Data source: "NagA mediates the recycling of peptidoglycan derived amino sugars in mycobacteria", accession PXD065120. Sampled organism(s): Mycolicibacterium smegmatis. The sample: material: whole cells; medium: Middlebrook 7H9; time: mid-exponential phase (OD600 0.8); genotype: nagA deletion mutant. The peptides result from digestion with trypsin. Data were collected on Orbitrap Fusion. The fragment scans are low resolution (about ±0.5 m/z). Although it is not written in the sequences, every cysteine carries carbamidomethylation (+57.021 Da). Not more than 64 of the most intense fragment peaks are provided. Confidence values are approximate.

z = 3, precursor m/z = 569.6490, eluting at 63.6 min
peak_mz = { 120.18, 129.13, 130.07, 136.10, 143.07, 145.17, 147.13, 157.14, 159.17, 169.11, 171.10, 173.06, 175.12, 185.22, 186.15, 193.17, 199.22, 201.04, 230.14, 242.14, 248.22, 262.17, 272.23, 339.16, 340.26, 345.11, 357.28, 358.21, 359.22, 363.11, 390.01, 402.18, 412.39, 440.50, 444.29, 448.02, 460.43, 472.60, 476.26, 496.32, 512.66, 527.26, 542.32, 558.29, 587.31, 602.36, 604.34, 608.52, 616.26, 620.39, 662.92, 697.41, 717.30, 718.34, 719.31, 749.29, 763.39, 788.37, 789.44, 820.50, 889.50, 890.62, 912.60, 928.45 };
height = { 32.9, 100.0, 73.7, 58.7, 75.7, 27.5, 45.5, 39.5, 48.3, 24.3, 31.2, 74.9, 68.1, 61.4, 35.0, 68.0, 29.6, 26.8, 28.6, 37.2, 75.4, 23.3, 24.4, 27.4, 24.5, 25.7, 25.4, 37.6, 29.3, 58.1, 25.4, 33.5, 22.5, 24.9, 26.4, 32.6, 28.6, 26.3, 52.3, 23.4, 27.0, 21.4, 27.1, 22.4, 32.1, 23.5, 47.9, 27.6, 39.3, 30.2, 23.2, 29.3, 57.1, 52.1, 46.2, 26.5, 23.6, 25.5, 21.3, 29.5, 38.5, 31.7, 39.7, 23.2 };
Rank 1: VAGTKDFVTALQLDTK
P(correct): 99%
Theoretical neutral mass: 1705.9251 Da
Mass error: +0.1 ppm
Share of listed intensity explained: 31%
Source protein: Polyribonucleotide nucleotidyltransferase (pnp, A0QVQ5)
Fragment ions: immonium F (120.18), y1-H2O (129.13), a2 (143.07), y1 (147.13), b2 (171.10), y2-H2O (230.14), y2 (248.22), y3 (363.11), b9 2+ or y12 3+ (460.43), y4 (476.26), y5 (604.34), b12 2+ (616.26), y6 (717.30), y7 (788.37), y8 (889.50)